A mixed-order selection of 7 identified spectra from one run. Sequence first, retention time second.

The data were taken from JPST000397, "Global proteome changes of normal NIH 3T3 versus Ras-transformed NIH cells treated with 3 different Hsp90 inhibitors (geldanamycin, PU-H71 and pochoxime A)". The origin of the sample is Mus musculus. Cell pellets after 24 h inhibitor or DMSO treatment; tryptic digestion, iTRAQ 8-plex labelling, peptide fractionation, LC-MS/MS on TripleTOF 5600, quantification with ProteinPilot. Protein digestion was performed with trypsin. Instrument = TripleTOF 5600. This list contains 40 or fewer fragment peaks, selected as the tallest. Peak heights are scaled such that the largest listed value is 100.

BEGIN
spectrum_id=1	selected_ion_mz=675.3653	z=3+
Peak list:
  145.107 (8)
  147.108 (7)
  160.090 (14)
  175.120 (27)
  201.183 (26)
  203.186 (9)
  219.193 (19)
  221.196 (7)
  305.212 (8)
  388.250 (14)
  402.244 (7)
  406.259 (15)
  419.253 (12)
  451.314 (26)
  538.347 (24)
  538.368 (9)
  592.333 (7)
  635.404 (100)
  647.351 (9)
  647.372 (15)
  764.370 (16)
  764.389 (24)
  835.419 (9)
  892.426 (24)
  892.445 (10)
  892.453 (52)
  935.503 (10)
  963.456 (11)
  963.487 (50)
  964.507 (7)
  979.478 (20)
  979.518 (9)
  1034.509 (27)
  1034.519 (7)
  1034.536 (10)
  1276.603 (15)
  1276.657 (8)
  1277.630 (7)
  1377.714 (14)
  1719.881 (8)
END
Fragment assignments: {"whole tag": 305.21, "b1": 406.26, "y1": 451.31, "y2": 538.35, "b2": 592.33, "y3": 635.40, "b4": 764.39, "b5": 835.42, "b6": 892.45, "b7": 963.49, "b8": 1034.52, "b12": 1276.60}
Rank 1: (itraq8)-TWGDAGAAAGGGIPSK(itraq8), high
Retention time: 27.8 min

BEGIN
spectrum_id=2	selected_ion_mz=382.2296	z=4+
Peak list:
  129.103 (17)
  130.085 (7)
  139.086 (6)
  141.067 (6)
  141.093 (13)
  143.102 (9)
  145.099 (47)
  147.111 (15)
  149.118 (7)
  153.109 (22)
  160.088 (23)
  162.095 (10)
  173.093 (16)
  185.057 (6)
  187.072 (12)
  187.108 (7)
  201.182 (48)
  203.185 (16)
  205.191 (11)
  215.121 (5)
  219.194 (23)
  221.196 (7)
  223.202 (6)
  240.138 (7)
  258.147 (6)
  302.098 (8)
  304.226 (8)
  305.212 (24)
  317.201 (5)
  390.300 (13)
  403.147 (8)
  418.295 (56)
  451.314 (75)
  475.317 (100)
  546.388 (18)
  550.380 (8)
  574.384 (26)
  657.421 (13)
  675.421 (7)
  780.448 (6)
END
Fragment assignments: {"internal TA": 173.09, "internal AD": 187.07, "internal ADD": 302.10, "whole tag": 305.21, "a1": 390.30, "internal TADD": 403.15, "b1": 418.30, "y1": 451.31, "b2": 475.32, "a3": 546.39, "y2": 550.38, "b3": 574.38, "b4-H2O": 657.42, "b4": 675.42, "y4": 780.45}
Rank 1: (itraq8)-LGVTADDVK(itraq8), very high
Retention time: 24.9 min

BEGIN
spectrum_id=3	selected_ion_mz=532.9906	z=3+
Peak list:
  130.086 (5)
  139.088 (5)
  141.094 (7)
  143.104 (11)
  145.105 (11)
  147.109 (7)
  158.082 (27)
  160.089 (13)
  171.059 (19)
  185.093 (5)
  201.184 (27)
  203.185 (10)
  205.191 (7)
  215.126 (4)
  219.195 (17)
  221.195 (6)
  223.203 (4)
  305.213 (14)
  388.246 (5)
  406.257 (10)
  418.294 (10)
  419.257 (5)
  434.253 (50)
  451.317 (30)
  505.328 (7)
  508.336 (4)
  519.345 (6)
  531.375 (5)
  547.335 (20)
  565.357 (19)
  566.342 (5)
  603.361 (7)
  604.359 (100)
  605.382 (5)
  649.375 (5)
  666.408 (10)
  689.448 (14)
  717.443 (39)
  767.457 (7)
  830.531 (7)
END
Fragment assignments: {"whole tag": 305.21, "a1": 406.26, "b1": 434.25, "y1": 451.32, "a2": 519.35, "b2": 547.34, "y2": 565.36, "b3": 604.36, "y3-NH3": 649.38, "y3": 666.41, "a4": 689.45, "b4": 717.44, "y4": 767.46, "b5": 830.53}
Rank 1: (itraq8)-EIGILTTNK(itraq8), high
Retention time: 29.4 min

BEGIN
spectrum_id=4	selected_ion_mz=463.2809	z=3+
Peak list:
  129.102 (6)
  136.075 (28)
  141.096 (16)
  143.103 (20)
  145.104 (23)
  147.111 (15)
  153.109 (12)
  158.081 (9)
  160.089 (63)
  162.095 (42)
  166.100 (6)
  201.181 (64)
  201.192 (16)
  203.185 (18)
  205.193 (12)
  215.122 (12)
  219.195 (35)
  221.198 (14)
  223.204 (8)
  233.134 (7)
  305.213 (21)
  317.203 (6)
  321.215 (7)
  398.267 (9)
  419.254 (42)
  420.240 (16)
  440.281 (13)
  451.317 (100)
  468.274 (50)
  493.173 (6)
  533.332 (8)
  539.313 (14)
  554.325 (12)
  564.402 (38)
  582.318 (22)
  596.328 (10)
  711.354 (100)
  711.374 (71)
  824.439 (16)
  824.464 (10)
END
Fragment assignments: {"Y immonium": 136.08, "whole tag": 305.21, "a1": 440.28, "y1": 451.32, "b1": 468.27, "b2": 539.31, "y2": 564.40, "b3": 596.33, "b4": 711.35, "b5": 824.44}
Rank 1: (itraq8)-YAGDIIK(itraq8), very high
Retention time: 25.8 min

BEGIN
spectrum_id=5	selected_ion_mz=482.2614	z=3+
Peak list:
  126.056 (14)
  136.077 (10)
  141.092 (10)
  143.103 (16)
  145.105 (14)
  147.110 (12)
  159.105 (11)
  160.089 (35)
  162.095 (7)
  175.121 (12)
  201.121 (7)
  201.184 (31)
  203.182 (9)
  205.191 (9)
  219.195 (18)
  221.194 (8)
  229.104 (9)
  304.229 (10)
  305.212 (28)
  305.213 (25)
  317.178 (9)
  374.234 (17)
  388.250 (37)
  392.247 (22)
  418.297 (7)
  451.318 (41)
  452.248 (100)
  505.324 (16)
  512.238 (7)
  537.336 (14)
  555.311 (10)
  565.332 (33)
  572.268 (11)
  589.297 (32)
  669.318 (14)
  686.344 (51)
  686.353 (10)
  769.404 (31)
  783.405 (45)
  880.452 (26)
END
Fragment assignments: {"y1": 175.12, "internal PM": 229.10, "whole tag": 305.21, "b1": 452.25, "internal PPMW": 512.24, "a2": 537.34, "b2": 565.33, "y4-NH3": 572.27, "y4": 589.30, "y5-NH3": 669.32, "y5": 686.34, "y6": 783.41, "y7": 880.45}
Rank 1: (itraq8)-M(ox)LPPPPMWR, very high
Retention time: 33.1 min

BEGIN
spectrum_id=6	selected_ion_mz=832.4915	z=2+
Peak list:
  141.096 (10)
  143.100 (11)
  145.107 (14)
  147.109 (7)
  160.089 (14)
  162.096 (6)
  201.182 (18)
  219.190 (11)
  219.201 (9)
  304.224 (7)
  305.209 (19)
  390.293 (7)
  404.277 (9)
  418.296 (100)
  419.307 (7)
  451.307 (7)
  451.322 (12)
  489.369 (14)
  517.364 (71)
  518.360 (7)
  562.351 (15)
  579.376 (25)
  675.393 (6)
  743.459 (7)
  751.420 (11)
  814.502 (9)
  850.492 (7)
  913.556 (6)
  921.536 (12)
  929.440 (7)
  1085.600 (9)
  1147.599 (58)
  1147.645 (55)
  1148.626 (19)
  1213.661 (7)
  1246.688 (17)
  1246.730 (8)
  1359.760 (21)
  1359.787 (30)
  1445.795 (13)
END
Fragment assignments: {"whole tag": 305.21, "b1": 418.30, "y1": 451.32, "a2": 489.37, "b2": 517.36, "y2-NH3": 562.35, "y2": 579.38, "b4": 743.46, "y4": 751.42, "b5": 814.50, "y5": 850.49, "b6": 913.56, "y6": 921.54, "b8": 1085.60, "y8": 1147.65, "b9": 1213.66, "y9": 1246.69}
Rank 1: (itraq8)-LVPEAVGDQK(itraq8), very high
Retention time: 25.5 min

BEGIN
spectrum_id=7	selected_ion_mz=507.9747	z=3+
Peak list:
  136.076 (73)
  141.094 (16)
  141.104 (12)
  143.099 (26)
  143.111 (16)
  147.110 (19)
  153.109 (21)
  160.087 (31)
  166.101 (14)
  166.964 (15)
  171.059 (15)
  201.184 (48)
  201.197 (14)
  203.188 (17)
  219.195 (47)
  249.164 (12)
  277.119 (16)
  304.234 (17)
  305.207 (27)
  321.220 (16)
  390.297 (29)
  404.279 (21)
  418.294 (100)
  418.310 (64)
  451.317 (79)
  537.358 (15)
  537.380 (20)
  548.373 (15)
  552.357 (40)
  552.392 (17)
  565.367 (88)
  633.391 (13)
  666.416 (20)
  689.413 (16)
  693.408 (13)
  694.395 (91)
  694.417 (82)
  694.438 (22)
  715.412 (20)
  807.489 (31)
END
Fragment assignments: {"Y immonium": 136.08, "internal FE": 277.12, "a1": 390.30, "b1": 418.29, "y1": 451.32, "a2": 537.38, "y2": 552.36, "b2": 565.37, "a3": 666.42, "b3": 694.42, "b4": 807.49}
Rank 1: (itraq8)-LFELYTK(itraq8), very high
Retention time: 41.4 min